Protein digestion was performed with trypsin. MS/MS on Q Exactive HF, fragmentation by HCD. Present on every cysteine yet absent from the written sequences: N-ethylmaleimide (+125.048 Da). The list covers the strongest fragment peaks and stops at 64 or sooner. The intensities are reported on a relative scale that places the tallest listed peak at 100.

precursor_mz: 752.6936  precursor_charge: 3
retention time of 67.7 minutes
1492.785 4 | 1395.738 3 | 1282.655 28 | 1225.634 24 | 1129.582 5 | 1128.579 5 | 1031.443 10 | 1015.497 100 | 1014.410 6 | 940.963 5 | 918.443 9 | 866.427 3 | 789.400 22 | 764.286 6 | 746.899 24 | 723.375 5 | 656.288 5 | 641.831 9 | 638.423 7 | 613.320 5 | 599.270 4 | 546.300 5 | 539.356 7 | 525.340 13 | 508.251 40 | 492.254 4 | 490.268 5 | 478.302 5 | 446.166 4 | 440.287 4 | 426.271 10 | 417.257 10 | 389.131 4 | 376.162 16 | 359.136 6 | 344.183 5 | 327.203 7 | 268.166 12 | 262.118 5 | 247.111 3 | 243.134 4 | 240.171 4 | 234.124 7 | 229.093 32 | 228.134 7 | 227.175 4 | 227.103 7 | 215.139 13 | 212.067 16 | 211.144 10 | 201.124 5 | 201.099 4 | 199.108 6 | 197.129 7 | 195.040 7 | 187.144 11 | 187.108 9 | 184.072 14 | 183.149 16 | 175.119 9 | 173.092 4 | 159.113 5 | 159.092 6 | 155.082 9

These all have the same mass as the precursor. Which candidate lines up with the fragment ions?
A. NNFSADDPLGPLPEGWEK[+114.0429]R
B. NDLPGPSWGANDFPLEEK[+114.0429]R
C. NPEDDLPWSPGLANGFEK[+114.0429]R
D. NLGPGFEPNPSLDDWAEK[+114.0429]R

A. Matched b and y ions stand at 20 for A, 3 for B, 3 for C and 5 for D.

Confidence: confident
Peak annotations: 175.12 -> y1 | 417.26 -> y2 | 546.30 -> y3 | 789.40 -> y5 | 918.44 -> y6 | 1015.50 -> y7 | 508.25 -> y7++ | 1128.58 -> y8 | 1225.63 -> y9 | 613.32 -> y9++ | 1282.66 -> y10 | 641.83 -> y10++ | 1395.74 -> y11 | 1492.79 -> y12 | 746.90 -> y12++ | 940.96 -> y16++ | 229.09 -> b2 | 376.16 -> b3 | 764.29 -> b7 | 1031.44 -> b10 | 212.07 -> b2-NH3 | 359.14 -> b3-NH3 | 446.17 -> b4-NH3 | 1014.41 -> b10-NH3 | 201.10 -> a2 | 155.08 -> internal GP | 183.15 -> internal PL-CO | 199.11 -> internal PE-CO | 211.14 -> internal PL | 227.10 -> internal PE | 234.12 -> internal NF-CO | 262.12 -> internal NF | 268.17 -> internal PLG | 389.13 -> internal SADD | 478.30 -> internal PLGPL | 159.09 -> imm W | 1129.58 -> y8 M+1